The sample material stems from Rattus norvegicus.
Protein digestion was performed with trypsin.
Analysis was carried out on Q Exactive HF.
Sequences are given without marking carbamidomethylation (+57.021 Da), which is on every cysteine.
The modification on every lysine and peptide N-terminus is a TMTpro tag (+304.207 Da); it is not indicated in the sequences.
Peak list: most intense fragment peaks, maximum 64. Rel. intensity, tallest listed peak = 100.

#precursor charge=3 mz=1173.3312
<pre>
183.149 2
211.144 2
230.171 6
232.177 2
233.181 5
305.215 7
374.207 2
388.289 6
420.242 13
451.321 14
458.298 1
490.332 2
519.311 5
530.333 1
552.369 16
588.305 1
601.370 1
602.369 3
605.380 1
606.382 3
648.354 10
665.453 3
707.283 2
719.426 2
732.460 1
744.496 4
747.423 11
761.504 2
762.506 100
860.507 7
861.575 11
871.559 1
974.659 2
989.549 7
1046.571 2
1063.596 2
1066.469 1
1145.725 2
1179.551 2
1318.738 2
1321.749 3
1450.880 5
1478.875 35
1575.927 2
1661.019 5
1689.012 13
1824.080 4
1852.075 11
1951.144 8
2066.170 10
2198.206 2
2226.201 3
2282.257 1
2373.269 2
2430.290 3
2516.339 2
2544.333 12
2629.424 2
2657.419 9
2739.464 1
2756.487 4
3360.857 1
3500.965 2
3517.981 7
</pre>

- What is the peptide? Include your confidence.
  DVEVLEGKPIYVDCFGNLVPLTK
Chance of being right: 99%

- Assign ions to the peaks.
  PI-28 internal 183.15
PI internal 211.14
intact tag 305.22
PIY internal 374.21
b1 420.24
y1 451.32
GK internal 490.33
b2 519.31
y2 552.37
PIYVD internal 588.31
b3 648.35
y3 665.45
a4 719.43
LEGK internal 732.46
y4-18 744.50
b4 747.42
y4 762.51
b5 860.51
y5 861.58
y6 974.66
b6 989.55
b7 1046.57
y8 1145.73
a8 1450.88
b8 1478.88
b9 1575.93
a10 1661.02
b10 1689.01
a11 1824.08
b11 1852.08
b12 1951.14
b13 2066.17
a14 2198.21
b14 2226.20
b15 2373.27
b16 2430.29
a17 2516.34
b17 2544.33
a18 2629.42
b18 2657.42
b19-17 2739.46
b19 2756.49
p 3517.98

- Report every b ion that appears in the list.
  b1, b2, b3, b4, b5, b6, b7, b8, b9, b10, b11, b12, b13, b14, b15, b16, b17, b18 and b19.

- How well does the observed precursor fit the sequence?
  m/z (calc) = 1173.3314; error = -0.2 ppm.

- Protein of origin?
  Ankyrin 2 (Ank2, F1M5N3), residues 1335 to 1357 (shared; other genes: 1).